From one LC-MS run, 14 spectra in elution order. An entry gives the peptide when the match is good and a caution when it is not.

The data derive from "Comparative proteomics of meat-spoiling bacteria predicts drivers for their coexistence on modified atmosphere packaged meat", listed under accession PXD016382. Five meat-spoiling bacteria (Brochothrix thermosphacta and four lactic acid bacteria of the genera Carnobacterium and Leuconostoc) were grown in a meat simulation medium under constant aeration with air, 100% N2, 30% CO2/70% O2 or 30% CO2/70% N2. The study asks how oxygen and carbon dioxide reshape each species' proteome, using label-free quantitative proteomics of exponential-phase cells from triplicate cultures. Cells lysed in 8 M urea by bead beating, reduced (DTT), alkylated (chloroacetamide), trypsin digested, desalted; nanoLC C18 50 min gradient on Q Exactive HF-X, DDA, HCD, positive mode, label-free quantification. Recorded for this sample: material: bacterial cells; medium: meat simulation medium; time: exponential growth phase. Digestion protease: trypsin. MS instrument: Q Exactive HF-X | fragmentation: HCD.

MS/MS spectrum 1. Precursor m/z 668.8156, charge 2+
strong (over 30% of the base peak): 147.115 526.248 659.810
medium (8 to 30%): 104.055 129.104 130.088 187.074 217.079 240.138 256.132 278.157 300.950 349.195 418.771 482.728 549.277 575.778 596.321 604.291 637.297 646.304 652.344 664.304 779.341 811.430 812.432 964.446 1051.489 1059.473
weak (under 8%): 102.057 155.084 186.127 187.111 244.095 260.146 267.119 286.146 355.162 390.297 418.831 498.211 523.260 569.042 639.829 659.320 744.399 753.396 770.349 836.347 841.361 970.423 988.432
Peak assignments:
- 102.06: a1
- 104.06: M immonium
- 129.10: y1-H2O
- 130.09: y1-NH3
- 147.12: y1
- 187.07: b2
- 187.11: internal VS
- 260.15: y2-H2O
- 278.16: y2
- 286.15: b3
- 349.20: y3
- 355.16: b4-H2O
- 482.73: y8++
- 526.25: y9++
- 549.28: y5
- 575.78: y10++
- 604.29: y11++
- 646.30: y6-H2O
- 659.81: p-H2O++
- 664.30: y6
- 770.35: b7-H2O
- 779.34: y7
- 964.45: y8
- 970.42: b9-H2O
- 988.43: b9
- 1051.49: y9
- 1059.47: b10
Interpretation: EGVSK[+57.0215]DDAEAMK [70%]; EGVSKD[+57.0215]DAEAMK [5%]
The peaks do not settle the modification site.

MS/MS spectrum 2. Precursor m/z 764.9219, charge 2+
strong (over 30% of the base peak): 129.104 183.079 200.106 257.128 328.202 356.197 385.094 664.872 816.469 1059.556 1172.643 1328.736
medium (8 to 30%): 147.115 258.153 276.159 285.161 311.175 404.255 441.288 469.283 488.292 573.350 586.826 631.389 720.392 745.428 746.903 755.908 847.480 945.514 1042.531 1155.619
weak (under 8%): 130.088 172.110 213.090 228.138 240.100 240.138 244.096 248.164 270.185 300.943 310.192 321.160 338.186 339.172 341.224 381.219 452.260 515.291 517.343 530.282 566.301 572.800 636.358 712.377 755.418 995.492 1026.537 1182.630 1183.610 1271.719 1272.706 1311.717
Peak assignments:
- 129.10: y1-H2O
- 130.09: y1-NH3
- 147.12: y1
- 172.11: a2
- 183.08: b2-NH3
- 200.11: b2
- 228.14: internal IN
- 240.10: b3-NH3
- 244.10: internal NE
- 257.13: b3
- 270.19: internal GVI
- 276.16: y2
- 285.16: internal QGV
- 328.20: a4
- 338.19: b4-H2O
- 339.17: b4-NH3
- 356.20: b4
- 404.26: y3
- 441.29: a5
- 452.26: b5-NH3
- 469.28: b5
- 517.34: y4
- 530.28: y9++
- 566.30: b6-NH3
- 586.83: y10++
- 631.39: y5
- 636.36: y11++
- 664.87: y12++
- 712.38: b7
- 720.39: y13-NH3++
- 745.43: y6
- 755.42: p-H2O++
- 755.91: p-NH3++
- 816.47: y7
- 945.51: y8
- 1042.53: y9-NH3
- 1059.56: y9
- 1155.62: y10-NH3
- 1172.64: y10
- 1271.72: y11
- 1311.72: y12-NH3
- 1328.74: y12
Interpretation: AQGVINEANNLKEK isolated at M+1 [99%]
Share of listed intensity explained: 82% | Bond coverage: 12 of 13 | From protein: Peptide chain release factor 2 (prfB, A0A7Z8G717)

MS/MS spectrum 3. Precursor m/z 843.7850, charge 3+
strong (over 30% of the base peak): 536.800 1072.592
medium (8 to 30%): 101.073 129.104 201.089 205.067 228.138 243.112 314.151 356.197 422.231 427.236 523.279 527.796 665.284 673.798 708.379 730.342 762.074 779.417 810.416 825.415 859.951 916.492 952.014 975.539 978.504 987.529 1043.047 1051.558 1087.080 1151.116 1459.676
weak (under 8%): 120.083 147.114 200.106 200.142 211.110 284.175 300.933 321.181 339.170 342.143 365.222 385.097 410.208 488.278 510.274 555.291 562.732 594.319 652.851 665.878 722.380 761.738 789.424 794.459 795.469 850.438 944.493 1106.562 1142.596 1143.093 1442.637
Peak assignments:
- 101.07: Q immonium
- 129.10: y1-H2O
- 147.11: y1
- 200.11: internal QA
- 200.14: a2
- 211.11: b2-NH3
- 228.14: b2
- 243.11: internal NQ
- 314.15: internal NQA
- 321.18: y3
- 339.17: b3-NH3
- 356.20: b3
- 410.21: b4-NH3
- 422.23: y4
- 427.24: b4
- 523.28: y5
- 555.29: b5
- 594.32: y6
- 722.38: y7
- 810.42: y14++
- 850.44: y8
- 859.95: y15++
- 916.49: y16++
- 952.01: y17++
- 978.50: y9
- 987.53: y18++
- 1043.05: y19-NH3++
- 1051.56: y19++
- 1087.08: y20++
- 1106.56: y10
- 1142.60: y21-NH3++
- 1143.09: y21-NH3++ M+1
- 1151.12: y21++
Interpretation: INQAQAALVKEQQQQQQATTSSK isolated at M+1 [99%]
Share of listed intensity explained: 48% | Bond coverage: 17 of 22 | From protein: Lipoprotein (CKN69_07230, A0A7Z8CYJ7)

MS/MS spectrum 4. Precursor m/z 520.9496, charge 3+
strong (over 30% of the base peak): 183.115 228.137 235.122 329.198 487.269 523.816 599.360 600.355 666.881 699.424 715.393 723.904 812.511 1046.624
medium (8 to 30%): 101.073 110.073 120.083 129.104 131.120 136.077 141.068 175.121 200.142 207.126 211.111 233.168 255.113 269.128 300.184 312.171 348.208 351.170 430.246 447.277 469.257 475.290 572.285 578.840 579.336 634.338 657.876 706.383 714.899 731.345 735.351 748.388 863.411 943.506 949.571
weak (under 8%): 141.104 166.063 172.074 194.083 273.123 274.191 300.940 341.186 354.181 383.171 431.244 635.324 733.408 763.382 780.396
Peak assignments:
- 101.07: Q immonium
- 120.08: b2-NH3++
- 136.08: Y immonium
- 175.12: y1
- 274.19: y2
- 300.18: y5++
- 572.29: b6
- 599.36: y5
- 635.32: b12-H2O++
- 735.35: b7
- 863.41: b8
Interpretation: RVGGSN[+0.9840]YQVPVEVR [80%]

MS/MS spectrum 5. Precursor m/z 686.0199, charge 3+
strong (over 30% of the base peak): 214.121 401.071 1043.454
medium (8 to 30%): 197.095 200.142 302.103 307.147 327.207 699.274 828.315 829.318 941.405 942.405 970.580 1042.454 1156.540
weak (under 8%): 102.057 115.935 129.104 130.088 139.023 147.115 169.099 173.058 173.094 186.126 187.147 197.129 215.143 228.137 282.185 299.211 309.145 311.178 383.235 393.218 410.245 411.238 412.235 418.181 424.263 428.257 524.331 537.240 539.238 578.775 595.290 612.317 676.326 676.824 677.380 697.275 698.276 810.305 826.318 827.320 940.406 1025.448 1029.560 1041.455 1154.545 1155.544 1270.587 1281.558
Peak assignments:
- 102.06: E immonium
- 129.10: y1-H2O
- 130.09: y1-NH3
- 147.12: y1
- 173.06: b2
- 187.15: y3++
- 302.10: b3
- 677.38: y12++
- 1029.56: y9
Interpretation: DGEVTAEPVQGQNGYHIIK isolated at M+1 [55%]

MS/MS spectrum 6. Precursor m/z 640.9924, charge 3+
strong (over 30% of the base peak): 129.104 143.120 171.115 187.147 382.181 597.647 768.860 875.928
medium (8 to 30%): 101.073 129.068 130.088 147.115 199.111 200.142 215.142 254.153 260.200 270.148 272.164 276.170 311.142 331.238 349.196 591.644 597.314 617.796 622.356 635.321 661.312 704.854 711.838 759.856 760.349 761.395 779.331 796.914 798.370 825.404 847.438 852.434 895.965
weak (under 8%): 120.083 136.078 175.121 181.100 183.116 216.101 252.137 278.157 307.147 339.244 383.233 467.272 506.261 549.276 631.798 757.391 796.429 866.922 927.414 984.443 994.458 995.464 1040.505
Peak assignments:
- 136.08: Y immonium
- 143.12: a2
- 171.12: b2
- 175.12: y1
- 187.15: internal IT-CO
- 215.14: internal IT
- 216.10: internal NT
- 254.15: b3-H2O
- 272.16: b3
- 276.17: y2
- 506.26: y4
- 617.80: y9++
- 635.32: b11-NH3++
- 661.31: y10++
- 711.84: y11++
- 759.86: y12-H2O++
- 760.35: y12-NH3++
- 768.86: y12++
- 798.37: y6
- 825.40: y13++
- 866.92: y14-H2O++
- 875.93: y14++
- 927.41: y7
- 1040.51: y8
Interpretation: GITINTSH[+57.0215]IEYETETR [75%]

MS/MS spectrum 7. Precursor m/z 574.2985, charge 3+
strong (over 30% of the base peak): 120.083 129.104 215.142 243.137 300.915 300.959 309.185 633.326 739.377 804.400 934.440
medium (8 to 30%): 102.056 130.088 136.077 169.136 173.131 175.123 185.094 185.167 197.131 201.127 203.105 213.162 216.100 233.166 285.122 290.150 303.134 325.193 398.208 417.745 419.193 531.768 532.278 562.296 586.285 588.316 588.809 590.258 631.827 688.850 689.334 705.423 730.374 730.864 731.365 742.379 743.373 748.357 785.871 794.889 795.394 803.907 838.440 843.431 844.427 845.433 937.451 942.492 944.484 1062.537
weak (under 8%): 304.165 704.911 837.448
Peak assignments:
- 102.06: E immonium
- 173.13: internal SI-CO
- 175.12: y1
- 201.13: internal SI
- 215.14: a2
- 216.10: internal TN
- 243.14: b2
- 285.12: internal TNS-H2O
- 290.15: y2
- 303.13: internal TNS
- 419.19: y3
- 531.77: y8++
- 532.28: y4
- 586.29: b10-NH3++
- 588.32: y9++
- 631.83: y10++
- 633.33: y5
- 688.85: y11++
- 730.37: y12-H2O++
- 730.86: y12-NH3++
- 731.37: y12-NH3++ M+1
- 739.38: y12++
- 748.36: y6
- 794.89: y13-H2O++
- 795.39: y13-NH3++
- 803.91: y13++
- 934.44: y7
- 1062.54: y8
Interpretation: LETNSIKWDTLEDR isolated at M+1 [99%]
Share of listed intensity explained: 54% | Bond coverage: 13 of 13

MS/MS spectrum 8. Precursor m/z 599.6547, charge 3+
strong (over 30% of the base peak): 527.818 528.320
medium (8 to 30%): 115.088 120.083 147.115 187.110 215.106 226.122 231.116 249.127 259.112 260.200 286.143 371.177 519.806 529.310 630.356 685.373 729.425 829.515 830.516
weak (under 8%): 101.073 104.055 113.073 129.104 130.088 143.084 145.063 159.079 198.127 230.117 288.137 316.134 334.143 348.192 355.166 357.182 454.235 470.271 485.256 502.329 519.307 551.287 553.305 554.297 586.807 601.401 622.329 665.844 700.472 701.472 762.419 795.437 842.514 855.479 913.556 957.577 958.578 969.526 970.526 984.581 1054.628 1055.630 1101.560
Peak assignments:
- 120.08: F immonium
- 130.09: y1-NH3
- 145.06: b2
- 147.12: y1
- 554.30: y9++
- 762.42: y13++
Interpretation: SGQFGLVFQKDEELAK isolated at M+1 [30%]

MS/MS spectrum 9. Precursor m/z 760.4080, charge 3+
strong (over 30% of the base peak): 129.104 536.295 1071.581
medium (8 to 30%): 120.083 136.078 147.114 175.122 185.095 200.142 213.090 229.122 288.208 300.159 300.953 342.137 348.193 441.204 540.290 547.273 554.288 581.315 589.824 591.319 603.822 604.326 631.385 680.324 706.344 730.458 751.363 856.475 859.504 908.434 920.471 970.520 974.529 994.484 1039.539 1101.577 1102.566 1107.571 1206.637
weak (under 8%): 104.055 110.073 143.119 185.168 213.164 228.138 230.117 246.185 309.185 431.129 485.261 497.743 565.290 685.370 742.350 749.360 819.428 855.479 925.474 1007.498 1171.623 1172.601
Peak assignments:
- 104.06: M immonium
- 120.08: F immonium
- 129.10: y1-H2O
- 147.11: y1
- 185.10: internal PD-CO
- 185.17: internal LV-CO
- 200.14: b2
- 213.09: internal PD
- 213.16: internal LV
- 229.12: internal EV
- 246.19: y2
- 300.16: internal GEL
- 342.14: internal PDE
- 441.20: internal VPDE
- 497.74: b9++
- 536.30: y10++
- 547.27: b5-H2O
- 554.29: b10++
- 565.29: b5
- 603.82: b11++
- 604.33: b11++ M+1
- 631.39: y6
- 680.32: b6
- 730.46: y7
- 859.50: y8
- 974.53: y9
- 994.48: b9
- 1039.54: y19++
- 1071.58: y10
- 1107.57: b10
- 1206.64: b11
Interpretation: AKSFMDKGELVPDEVTNGIVK isolated at M+2 [99%]
Share of listed intensity explained: 66% | Bond coverage: 12 of 20 | From protein: Adenylate kinase (adk, A0AAW8RAN2)

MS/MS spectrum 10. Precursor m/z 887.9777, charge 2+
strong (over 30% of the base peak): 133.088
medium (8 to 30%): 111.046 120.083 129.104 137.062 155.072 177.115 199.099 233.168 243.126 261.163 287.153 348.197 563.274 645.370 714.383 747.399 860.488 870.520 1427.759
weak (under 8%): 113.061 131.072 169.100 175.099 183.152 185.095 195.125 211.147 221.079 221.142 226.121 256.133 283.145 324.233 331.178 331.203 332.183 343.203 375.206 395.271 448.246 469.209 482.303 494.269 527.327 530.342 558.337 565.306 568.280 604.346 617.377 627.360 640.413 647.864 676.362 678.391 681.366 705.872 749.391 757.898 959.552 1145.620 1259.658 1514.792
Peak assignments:
- 120.08: F immonium
- 221.08: y2
- 233.17: a2
- 256.13: internal SPA
- 261.16: b2
- 283.15: internal PAN
- 343.20: internal DKV
- 348.20: b3
- 448.25: y4
- 469.21: internal PANGE
- 563.27: y5
- 568.28: internal PANGEV
- 676.36: y6
- 705.87: y14-NH3++
- 714.38: y14++
- 747.40: y7
- 749.39: y15-NH3++
- 757.90: y15++
- 860.49: y8
- 959.55: y9
- 1145.62: y11
- 1259.66: y12
- 1427.76: y14
- 1514.79: y15
Interpretation: LFSPANGEVIAIDKVSD [99%]
Error: +14.6 ppm | Share of listed intensity explained: 31% | Bond coverage: 11 of 16 | From protein: PTS N-acetylglucosamine transporter subunit IIABC (CKN69_05690, A0A5E9H5C4)

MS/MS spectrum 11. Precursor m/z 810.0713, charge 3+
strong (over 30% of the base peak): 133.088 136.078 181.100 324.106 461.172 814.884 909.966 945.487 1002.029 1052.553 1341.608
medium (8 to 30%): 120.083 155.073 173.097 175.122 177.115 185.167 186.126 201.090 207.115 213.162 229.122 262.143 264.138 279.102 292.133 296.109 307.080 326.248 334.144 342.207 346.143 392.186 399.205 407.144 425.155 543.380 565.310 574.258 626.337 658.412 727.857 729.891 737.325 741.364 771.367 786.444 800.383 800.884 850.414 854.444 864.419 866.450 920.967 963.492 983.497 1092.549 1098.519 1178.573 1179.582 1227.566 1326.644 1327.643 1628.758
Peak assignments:
- 136.08: Y immonium
- 175.12: y1
- 296.11: a2
- 324.11: b2
- 407.14: b3-H2O
- 425.16: b3
- 543.38: y4
- 565.31: y9++
- 658.41: y5
- 729.89: y12++
- 866.45: y14++
- 909.97: y15++
- 945.49: y16++
- 1002.03: y17++
- 1052.55: y18++
Interpretation: YC[+57.0215]TIASC[+57.0215]ITLDVEQDDLVRR isolated at M+1 [99%]
Share of listed intensity explained: 36% | Bond coverage: 10 of 19 | From protein: Cyclic di-AMP binding protein CbpA (cbpA, A0A2R7ZVN0)

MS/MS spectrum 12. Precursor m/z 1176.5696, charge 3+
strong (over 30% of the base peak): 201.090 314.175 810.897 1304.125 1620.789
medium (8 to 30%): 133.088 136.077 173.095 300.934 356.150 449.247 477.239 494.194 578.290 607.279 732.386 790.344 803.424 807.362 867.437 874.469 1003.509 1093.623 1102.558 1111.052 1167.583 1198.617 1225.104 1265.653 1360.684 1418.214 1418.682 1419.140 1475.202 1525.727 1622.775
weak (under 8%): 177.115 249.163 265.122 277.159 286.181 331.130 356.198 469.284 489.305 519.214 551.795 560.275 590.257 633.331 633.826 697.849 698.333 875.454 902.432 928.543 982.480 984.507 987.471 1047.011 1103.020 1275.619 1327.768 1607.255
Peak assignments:
- 136.08: Y immonium
- 173.10: a2
- 201.09: b2
- 249.16: internal IY-CO
- 265.12: internal YT
- 277.16: internal IY
- 286.18: a3
- 314.18: b3
- 331.13: internal TND
- 356.15: internal PEE
- 449.25: a4
- 477.24: b4
- 489.31: y3
- 494.19: internal YTND
- 519.21: internal PEEY
- 551.80: y9++
- 560.28: b5-H2O
- 578.29: b5
- 633.33: y10++
- 697.85: y11++
- 732.39: y5
- 790.34: b7-NH3
- 803.42: y6
- 807.36: b7
- 810.90: y13++
- 867.44: y14++
- 874.47: y7
- 902.43: b8-H2O
- 982.48: y16++
- 1003.51: y8
- 1047.01: y17++
- 1102.56: y9
- 1111.05: y18++
- 1167.58: y19++
- 1225.10: y20++
- 1265.65: y10
- 1275.62: y21++
- 1304.13: y22++
- 1360.68: y23++
- 1475.20: y25++
- 1525.73: y26++
- 1607.26: y27++
- 1620.79: y13
Interpretation: AEIYTNDLGTDIQETEIPEEYVEAANEWRK isolated at M+1 [99%]
Share of listed intensity explained: 78% | Bond coverage: 22 of 29 | From protein: Elongation factor G (fusA, A0A2R7ZU98)

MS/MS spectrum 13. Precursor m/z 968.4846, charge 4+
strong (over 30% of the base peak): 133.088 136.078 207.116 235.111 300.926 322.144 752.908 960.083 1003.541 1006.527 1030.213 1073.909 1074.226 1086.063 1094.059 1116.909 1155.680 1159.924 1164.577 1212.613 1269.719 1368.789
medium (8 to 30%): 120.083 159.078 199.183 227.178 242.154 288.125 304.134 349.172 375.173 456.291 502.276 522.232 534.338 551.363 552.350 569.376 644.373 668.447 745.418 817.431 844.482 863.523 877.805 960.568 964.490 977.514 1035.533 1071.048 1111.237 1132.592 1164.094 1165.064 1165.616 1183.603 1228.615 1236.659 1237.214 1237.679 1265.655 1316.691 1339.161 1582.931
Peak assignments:
- 120.08: F immonium
- 136.08: Y immonium
- 207.12: a2
- 235.11: b2
- 288.13: internal SAE
- 304.13: b3-H2O
- 322.14: b3
- 375.17: b4-H2O
- 502.28: y9++
- 522.23: b5
- 752.91: y13++
- 817.43: y14++
- 877.81: y23+++
- 977.51: y26+++
- 1003.54: y9
- 1006.53: y27+++
- 1030.21: y28+++
- 1116.91: y30+++
- 1132.59: y10
- 1159.92: y31+++
- 1165.62: y20++
- 1183.60: y32+++
- 1212.61: y33+++
Interpretation: YASAEEMASDLATSLSPQRLDEPKFEPASMLEVTR isolated at M+1 [90%]
Share of listed intensity explained: 42% | Bond coverage: 13 of 34 | From protein: non-specific serine/threonine protein kinase (CKN69_10845, A0A7Z8G4C4)

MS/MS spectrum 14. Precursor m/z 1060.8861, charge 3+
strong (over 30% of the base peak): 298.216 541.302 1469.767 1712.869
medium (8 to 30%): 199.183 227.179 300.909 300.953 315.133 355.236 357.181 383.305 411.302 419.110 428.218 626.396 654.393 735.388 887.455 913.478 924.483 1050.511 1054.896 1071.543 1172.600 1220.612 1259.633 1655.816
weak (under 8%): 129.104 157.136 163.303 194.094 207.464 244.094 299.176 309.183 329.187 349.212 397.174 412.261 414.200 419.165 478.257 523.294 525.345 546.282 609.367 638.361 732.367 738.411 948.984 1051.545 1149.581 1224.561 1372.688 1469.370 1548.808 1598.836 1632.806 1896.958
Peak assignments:
- 315.13: b3
- 397.17: b4-NH3
- 414.20: b4
- 887.46: y7
- 1050.51: y8
- 1149.58: y9
- 1220.61: y10
- 1548.81: y13
Interpretation: QADVLGWFDDEKLISQLAVYPC[+57.0215]EVNIR isolated at M+2 [90%]
Share of listed intensity explained: 9% | Bond coverage: 7 of 26